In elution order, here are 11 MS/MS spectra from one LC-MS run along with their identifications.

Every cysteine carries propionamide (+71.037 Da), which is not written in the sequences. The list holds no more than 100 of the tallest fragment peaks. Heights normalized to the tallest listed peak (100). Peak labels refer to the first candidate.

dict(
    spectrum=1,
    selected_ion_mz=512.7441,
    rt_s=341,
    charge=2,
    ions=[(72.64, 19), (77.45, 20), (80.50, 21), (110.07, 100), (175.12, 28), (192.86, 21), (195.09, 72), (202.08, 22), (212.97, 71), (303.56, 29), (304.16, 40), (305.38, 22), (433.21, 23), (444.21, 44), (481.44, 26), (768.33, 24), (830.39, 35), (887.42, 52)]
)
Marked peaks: {"y1": 175.12, "y2": 304.16, "y3": 433.21, "y7": 830.39, "y8": 887.42, "y8²⁺": 444.21, "b2": 195.09, "imm(H)": 110.07}
Proposed peptide: HGGPKDEER (99%)
Modifications: none
Monoisotopic mass: 1023.4734 Da
Precursor neutral mass: 1023.474 Da
Stretches of unproven order: G3-D6

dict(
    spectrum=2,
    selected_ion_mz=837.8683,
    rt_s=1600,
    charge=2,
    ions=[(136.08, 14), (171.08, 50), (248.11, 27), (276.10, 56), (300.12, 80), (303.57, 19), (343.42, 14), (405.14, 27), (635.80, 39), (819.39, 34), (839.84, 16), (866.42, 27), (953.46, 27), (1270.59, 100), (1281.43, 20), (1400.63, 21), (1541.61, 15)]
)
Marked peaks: {"y7": 866.42, "y8": 953.46, "y11": 1270.59, "y11²⁺": 635.80, "b2": 276.10, "b3": 405.14, "a2": 248.11, "imm(Y)": 136.08}
Proposed peptide: TCEPGYSPSYKEDK (90%)
Modifications: only the fixed ones
Monoisotopic mass: 1673.7243 Da
Precursor neutral mass: 1673.722 Da
Stretches of unproven order: T1-C2, P4-Y6, P8-K14

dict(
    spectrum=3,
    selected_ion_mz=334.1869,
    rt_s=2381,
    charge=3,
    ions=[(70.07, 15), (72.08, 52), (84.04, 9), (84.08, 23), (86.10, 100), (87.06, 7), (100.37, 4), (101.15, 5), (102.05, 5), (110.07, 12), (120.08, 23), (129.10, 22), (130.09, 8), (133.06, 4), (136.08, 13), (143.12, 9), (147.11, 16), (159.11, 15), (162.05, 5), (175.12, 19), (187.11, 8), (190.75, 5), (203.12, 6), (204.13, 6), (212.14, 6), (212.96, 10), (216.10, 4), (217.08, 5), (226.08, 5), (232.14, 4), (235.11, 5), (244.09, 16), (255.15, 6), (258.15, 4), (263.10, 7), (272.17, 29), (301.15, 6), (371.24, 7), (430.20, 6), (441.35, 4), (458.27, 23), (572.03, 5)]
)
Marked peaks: {"y1": 175.12, "y2": 272.17, "y3": 371.24, "y4": 458.27, "b2": 187.11, "b3": 301.15, "b4": 430.20, "y2-NH3": 255.15, "a2": 159.11, "internal NE-CO": 216.10, "internal NE-H2O": 226.08, "internal NE": 244.09, "imm(P)": 70.07, "imm(V)": 72.08, "imm(E-H2O)": 84.04, "imm(L/I)": 86.10, "imm(N)": 87.06, "imm(E)": 102.05}
Proposed peptide: SVNELSVPR (99%)
Modifications: none
Monoisotopic mass: 999.5349 Da
Precursor neutral mass: 999.539 Da
Stretches of unproven order: S1-V2

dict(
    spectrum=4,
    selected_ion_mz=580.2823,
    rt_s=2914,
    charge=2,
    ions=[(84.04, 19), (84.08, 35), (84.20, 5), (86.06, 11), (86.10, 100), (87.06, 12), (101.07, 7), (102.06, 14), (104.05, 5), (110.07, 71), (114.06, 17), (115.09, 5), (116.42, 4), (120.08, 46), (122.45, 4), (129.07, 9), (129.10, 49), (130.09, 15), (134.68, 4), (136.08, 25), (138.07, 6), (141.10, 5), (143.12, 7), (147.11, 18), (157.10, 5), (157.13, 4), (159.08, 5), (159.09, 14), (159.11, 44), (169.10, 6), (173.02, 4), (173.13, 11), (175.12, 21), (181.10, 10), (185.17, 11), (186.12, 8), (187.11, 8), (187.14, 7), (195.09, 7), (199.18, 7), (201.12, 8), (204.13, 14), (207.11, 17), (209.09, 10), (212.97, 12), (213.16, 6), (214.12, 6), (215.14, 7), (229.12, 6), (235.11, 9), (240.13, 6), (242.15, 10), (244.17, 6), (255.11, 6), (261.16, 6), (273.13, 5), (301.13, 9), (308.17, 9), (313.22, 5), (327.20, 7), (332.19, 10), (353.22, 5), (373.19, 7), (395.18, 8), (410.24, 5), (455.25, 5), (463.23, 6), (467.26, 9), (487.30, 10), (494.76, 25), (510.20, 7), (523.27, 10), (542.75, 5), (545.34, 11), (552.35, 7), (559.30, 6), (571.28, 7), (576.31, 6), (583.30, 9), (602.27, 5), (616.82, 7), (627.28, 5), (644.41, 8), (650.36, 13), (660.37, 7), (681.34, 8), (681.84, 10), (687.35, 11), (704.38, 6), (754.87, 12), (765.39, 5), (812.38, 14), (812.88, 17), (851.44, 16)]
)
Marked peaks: {"y1": 147.11, "y2": 244.17, "y4": 487.30, "y5": 650.36, "y6": 765.39, "b2": 209.09, "b3": 395.18, "b4": 510.20, "y1-H2O": 129.10, "y1-NH3": 130.09, "a1": 84.04, "a2": 181.10, "p-H2O²⁺": 571.28, "imm(K-NH3)": 84.08, "imm(Q)": 101.07, "imm(Y)": 136.08, "imm(W)": 159.09}
Proposed peptide: (pyro)-QPWDYSRPK (90%)
Modifications: cyclisation to pyroglutamate on the N-terminus
Monoisotopic mass: 1158.5458 Da
Precursor neutral mass: 1158.550 Da
Stretches of unproven order: Q1-P2, S6-R7
Likely co-fragmented peptide: IGHFQLMQGK (2+, m/z 579.81): y2 204.13, b3 308.17, y3 332.19, y4 463.23, y5 576.31, b5 583.30, y6 704.38, y7 851.44

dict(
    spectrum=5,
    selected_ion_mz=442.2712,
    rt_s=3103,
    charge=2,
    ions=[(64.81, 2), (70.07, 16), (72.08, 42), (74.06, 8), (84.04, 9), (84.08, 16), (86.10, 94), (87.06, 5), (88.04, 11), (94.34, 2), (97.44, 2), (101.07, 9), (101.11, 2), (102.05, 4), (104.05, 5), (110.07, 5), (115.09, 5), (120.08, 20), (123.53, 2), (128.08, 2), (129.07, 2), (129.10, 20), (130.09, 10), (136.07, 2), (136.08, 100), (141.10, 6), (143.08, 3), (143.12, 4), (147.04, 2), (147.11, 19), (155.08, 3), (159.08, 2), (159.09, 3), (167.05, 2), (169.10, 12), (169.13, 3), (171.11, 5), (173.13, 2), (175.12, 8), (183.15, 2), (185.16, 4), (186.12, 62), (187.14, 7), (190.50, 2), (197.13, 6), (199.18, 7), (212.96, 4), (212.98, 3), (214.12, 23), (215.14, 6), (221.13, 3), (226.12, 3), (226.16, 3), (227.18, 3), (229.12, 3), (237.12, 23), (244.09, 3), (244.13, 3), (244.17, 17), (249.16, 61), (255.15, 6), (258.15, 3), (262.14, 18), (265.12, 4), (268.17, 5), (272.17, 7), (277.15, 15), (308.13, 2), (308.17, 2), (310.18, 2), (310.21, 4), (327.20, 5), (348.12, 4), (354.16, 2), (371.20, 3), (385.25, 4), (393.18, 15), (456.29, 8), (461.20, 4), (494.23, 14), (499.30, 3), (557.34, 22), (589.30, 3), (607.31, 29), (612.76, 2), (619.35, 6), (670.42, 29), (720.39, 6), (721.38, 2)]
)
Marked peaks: {"y1": 175.12, "y2": 272.17, "y3": 385.25, "y4": 456.29, "y5": 557.34, "y6": 670.42, "b2": 214.12, "b3": 327.20, "y2-NH3": 255.15, "b3-NH3": 310.18, "a1": 87.06, "a2": 186.12, "imm(P)": 70.07, "imm(V)": 72.08, "imm(T)": 74.06, "imm(L/I)": 86.10}
Proposed peptide: NVLTAIPR (99%)
Modifications: none
Monoisotopic mass: 882.5287 Da
Precursor neutral mass: 882.528 Da
Stretches of unproven order: N1-V2
Likely co-fragmented peptide: YLLTMDK (2+, m/z 442.23): y1 147.11, y2 262.14, b2 277.15, y3 393.18, y4 494.23, y5 607.31, y6 720.39

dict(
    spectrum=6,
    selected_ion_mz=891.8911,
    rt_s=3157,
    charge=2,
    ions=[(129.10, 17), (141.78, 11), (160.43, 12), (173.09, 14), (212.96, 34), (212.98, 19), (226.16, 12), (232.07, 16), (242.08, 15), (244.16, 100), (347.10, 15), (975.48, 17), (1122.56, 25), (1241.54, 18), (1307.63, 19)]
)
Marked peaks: {"y2": 244.16, "y8": 975.48, "y9": 1122.56, "y11": 1307.63, "b2": 232.07, "b3": 347.10, "y1-H2O": 129.10, "y2-H2O": 226.16}
Proposed peptide: GCDEGQFNEQNFVPK (90%)
Modifications: only the fixed ones
Monoisotopic mass: 1781.7679 Da
Precursor neutral mass: 1781.768 Da
Stretches of unproven order: G1-C2, G5-Q6, N8-V13, P14-K15

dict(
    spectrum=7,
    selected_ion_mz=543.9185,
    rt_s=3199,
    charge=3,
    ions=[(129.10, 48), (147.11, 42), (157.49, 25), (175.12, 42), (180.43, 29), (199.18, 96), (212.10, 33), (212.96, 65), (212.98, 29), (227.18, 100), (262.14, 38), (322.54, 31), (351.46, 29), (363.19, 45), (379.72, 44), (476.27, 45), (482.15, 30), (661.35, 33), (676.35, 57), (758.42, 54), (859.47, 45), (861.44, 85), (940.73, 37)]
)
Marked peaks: {"y1": 147.11, "y2": 262.14, "y3": 363.19, "y4": 476.27, "y6": 676.35, "y1-H2O": 129.10}
Proposed peptide: (pyro)-QDLPNAM(ox)NAAEITDK (90%)
Modifications: cyclisation to pyroglutamate on the N-terminus and oxidation on M7
Monoisotopic mass: 1628.7352 Da
Precursor neutral mass: 1628.734 Da
Stretches of unproven order: Q1-A9, A10-E11

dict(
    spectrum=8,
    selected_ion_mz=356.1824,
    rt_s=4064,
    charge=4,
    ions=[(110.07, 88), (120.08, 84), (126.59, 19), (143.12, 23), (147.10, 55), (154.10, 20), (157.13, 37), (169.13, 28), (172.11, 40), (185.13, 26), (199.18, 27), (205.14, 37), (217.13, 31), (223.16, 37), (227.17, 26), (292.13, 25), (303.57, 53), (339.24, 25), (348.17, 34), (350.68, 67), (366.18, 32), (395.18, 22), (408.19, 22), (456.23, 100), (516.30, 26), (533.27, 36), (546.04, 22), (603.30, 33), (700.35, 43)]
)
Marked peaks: {"y4": 456.23, "y5": 603.30, "y6": 700.35, "y6²⁺": 350.68, "y7²⁺": 408.19, "y9²⁺": 533.27, "a2": 143.12, "internal HID": 366.18, "internal AWH": 395.18, "imm(H)": 110.07, "imm(F)": 120.08}
Proposed peptide: VAWHIDPFGHSR (90%)
Modifications: none
Monoisotopic mass: 1420.7000 Da
Precursor neutral mass: 1420.700 Da
Stretches of unproven order: V1-W3, H4-I5, G9-R12

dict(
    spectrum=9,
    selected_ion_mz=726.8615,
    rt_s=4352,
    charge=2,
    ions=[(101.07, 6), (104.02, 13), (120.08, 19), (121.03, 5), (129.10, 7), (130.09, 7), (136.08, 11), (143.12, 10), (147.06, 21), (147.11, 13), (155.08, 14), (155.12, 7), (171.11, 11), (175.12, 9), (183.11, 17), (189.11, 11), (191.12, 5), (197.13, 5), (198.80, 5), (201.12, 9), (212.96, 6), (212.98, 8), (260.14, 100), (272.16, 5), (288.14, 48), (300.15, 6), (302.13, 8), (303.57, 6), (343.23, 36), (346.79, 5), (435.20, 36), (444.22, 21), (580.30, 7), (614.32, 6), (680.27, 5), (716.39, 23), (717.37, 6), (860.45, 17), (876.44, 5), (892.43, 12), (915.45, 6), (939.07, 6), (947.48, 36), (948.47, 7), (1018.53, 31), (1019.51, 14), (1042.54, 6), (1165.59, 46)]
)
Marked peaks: {"y1": 147.11, "y3": 343.23, "y6": 716.39, "y8": 860.45, "y9": 947.48, "y10": 1018.53, "y11": 1165.59, "b2": 288.14, "b3": 435.20, "y1-H2O": 129.10, "y1-NH3": 130.09, "a1": 147.06, "a2": 260.14, "internal PV": 197.13, "imm(F)": 120.08}
Proposed peptide: CLFASGSPFEPVK (99%)
Modifications: only the fixed ones
Monoisotopic mass: 1451.7119 Da
Precursor neutral mass: 1451.708 Da
Stretches of unproven order: C1-L2, G6-S7, P8-E10, P11-V12

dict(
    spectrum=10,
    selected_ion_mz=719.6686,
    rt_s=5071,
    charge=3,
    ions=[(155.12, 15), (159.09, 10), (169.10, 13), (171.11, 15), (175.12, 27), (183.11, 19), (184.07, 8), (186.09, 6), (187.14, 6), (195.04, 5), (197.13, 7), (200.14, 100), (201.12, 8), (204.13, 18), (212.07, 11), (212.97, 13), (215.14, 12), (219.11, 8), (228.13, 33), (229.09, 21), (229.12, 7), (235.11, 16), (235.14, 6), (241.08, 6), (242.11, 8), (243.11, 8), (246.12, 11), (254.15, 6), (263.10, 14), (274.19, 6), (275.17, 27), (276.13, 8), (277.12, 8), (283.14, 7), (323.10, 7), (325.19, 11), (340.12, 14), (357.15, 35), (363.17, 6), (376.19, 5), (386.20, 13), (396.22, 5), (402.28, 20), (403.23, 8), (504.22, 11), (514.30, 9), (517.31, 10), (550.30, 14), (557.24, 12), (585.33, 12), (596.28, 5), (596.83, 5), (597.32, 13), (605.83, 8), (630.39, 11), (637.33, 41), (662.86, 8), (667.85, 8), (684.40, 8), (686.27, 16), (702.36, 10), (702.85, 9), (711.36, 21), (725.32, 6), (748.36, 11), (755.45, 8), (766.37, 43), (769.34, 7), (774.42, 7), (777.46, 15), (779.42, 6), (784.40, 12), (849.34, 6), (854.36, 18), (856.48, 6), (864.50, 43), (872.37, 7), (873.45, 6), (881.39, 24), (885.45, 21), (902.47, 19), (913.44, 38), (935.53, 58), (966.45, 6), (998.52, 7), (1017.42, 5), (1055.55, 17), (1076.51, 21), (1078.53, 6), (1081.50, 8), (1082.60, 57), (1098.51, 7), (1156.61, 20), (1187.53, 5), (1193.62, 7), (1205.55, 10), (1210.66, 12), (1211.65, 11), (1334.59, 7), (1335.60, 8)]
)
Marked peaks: {"y2": 204.13, "y3": 275.17, "y4": 403.23, "y7": 766.37, "y8": 913.44, "y9": 1076.51, "y10": 1205.55, "y11": 1334.59, "y15²⁺": 881.39, "b2": 228.13, "b3": 325.19, "b4": 396.22, "b6": 550.30, "b7": 637.33, "b10": 1081.50, "y4-NH3": 386.20, "y7-H2O": 748.36, "y10-H2O": 1187.53, "y15-H2O²⁺": 872.37, "a2": 200.14, "internal PGS": 242.11, "internal SFQ": 363.17, "internal PGSWE": 557.24, "internal PAPGSW": 596.28, "internal PGSWEE": 686.27, "imm(W)": 159.09, "y11 M+1": 1335.60}
Proposed peptide: NLPAPGSWEEYFESFQAGK (99%)
Modifications: none
Monoisotopic mass: 2155.9851 Da
Precursor neutral mass: 2155.984 Da
Stretches of unproven order: N1-L2, P5-G6, E13-F15, G18-K19

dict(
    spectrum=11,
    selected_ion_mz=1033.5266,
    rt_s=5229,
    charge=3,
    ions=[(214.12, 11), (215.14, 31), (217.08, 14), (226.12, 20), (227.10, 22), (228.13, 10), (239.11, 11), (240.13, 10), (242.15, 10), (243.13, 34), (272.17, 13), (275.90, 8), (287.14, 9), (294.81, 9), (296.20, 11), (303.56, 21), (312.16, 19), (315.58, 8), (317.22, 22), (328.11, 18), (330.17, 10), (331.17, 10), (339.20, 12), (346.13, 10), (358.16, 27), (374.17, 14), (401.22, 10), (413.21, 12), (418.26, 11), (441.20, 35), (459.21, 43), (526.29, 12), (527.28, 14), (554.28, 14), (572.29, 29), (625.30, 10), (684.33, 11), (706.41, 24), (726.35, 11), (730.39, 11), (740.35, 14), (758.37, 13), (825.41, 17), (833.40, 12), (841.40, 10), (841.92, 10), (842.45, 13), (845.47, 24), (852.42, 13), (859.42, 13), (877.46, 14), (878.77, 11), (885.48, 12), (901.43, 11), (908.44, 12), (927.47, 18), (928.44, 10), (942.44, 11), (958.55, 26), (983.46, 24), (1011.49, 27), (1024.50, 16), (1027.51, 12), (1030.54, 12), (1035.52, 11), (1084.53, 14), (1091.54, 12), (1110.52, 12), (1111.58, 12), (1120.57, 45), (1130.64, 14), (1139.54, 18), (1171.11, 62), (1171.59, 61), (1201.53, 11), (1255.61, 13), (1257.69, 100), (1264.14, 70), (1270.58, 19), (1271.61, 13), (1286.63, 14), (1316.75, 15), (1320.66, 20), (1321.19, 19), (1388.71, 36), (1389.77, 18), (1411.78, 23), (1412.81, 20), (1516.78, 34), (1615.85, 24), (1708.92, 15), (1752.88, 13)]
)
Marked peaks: {"y3": 317.22, "y8": 845.47, "y9": 958.55, "y12": 1257.69, "y13": 1388.71, "y14": 1516.78, "y15": 1615.85, "y16": 1752.88, "y17²⁺": 927.47, "y19²⁺": 1035.52, "y21²⁺": 1120.57, "y22²⁺": 1171.11, "y23²⁺": 1264.14, "y24²⁺": 1320.66, "b2": 243.13, "b3": 358.16, "b4": 459.21, "b5": 572.29, "b6": 758.37, "b7": 859.42, "y21-H2O²⁺": 1111.58, "y23-NH3²⁺": 1255.61, "b4-H2O": 441.20, "b5-H2O": 554.28, "b6-H2O": 740.35, "b7-H2O": 841.40, "a2": 215.14, "a3": 330.17, "p-H2O³⁺": 1027.51, "internal DT": 217.08, "internal VQ": 228.13, "internal EDT-H2O": 328.11, "internal EDT": 346.13}
Proposed peptide: LEDTLWTGLTDTHVQMPMAITAENLAVK (99%)
Modifications: none
Monoisotopic mass: 3097.5464 Da
Precursor neutral mass: 3097.558 Da
Stretches of unproven order: L1-E2, G8-L9, T10-D11, P17-A19, T21-L25, A26-K28

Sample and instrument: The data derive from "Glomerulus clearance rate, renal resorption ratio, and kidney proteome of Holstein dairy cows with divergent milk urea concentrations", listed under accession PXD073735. This one is from Bos taurus. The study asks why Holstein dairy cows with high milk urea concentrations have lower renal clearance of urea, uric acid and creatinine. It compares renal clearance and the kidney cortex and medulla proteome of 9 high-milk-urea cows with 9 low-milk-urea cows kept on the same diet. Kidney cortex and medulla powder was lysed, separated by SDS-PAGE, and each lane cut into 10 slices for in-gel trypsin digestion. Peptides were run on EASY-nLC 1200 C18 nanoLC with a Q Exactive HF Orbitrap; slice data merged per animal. Sample conditions: strain: German Holstein; material: kidney cortex and medulla; medium: total mixed ration, 15% crude protein. Digestion was done with trypsin. For these measurements the instrument was Q Exactive HF.